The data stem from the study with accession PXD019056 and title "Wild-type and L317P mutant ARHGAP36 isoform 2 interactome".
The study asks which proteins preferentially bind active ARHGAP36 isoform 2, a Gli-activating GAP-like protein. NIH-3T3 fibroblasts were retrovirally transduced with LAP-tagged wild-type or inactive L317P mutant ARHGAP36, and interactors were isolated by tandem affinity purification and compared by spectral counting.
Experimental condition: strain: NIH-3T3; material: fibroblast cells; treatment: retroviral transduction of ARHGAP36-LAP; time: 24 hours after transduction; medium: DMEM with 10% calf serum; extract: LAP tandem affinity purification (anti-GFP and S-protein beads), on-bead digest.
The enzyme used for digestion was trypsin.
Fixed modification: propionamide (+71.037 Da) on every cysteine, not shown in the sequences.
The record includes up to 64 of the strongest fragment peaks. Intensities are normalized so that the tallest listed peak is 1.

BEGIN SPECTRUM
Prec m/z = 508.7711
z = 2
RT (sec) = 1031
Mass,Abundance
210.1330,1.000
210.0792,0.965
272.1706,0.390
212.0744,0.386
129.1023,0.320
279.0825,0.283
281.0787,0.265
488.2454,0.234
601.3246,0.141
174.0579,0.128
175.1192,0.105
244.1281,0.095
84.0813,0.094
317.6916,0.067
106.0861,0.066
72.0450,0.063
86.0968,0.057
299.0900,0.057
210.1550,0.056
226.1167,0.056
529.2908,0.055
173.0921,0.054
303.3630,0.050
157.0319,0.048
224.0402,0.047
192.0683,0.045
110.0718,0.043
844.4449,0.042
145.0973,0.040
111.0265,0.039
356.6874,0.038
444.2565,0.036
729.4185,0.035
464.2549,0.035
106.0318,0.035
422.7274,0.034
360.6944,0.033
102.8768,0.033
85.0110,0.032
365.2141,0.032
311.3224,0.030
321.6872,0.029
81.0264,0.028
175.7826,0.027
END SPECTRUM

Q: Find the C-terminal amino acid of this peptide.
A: Arginine, i.e. R.

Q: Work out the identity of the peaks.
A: 84.0813 -> immonium K-NH3, 86.0968 -> immonium L/I, 145.0973 -> a2, 173.0921 -> b2, 175.1192 -> y1, 272.1706 -> y2, 365.2141 -> y6 2+, 422.7274 -> y7 2+, 464.2549 -> y8-H2O 2+, 488.2454 -> y4, 529.2908 -> b5, 601.3246 -> y5, 729.4185 -> y6, 844.4449 -> y7

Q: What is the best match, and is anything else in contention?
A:
#1 ATDKISEPR: confident